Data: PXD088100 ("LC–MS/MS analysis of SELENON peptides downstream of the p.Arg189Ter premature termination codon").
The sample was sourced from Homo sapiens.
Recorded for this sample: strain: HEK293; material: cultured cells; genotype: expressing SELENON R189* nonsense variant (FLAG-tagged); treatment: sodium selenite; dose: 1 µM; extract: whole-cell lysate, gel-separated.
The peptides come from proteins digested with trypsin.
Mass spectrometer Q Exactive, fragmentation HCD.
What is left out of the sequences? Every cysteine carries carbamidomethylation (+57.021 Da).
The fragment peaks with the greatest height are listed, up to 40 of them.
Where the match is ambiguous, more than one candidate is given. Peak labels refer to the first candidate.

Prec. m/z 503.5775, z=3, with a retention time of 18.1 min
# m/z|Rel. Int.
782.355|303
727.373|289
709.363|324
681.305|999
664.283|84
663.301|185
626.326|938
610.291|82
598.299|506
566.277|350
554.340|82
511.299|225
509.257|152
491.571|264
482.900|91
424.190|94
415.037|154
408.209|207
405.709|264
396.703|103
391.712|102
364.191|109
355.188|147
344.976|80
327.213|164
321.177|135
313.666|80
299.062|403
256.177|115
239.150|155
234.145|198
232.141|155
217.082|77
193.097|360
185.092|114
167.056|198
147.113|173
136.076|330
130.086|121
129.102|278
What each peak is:
147.113  y1
234.145  y2
321.177  y3
408.209  y4
509.257  y5
566.277  y6
681.305  y7
782.355  y8
256.177  b2
327.213  b3
511.299  b5
626.326  b6
313.666  b6++
727.373  b7
364.191  b7++
129.102  y1-H2O
130.086  y1-NH3
663.301  y7-H2O
664.283  y7-NH3
239.150  b2-NH3
709.363  b7-H2O
355.188  b7-H2O++
405.709  b8-H2O++
185.092  int PS
217.082  int DT
Best hit: VRAPSDTTN[+0.9840]GTSSSK (99%)
Mods: deamidation on N9
Molecular formula: C59H101N19O27
Calculated monoisotopic mass: 1507.7114 Da
Precursor mass error: -0.5 ppm
Share of listed intensity explained: 67%
Bonds covered: 12 of 14
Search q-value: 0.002
Protein match: MAP/microtubule affinity-regulating kinase 4 (MARK4, Q96L34)
Species: Homo sapiens
Precursor neutral mass: 1507.711 Da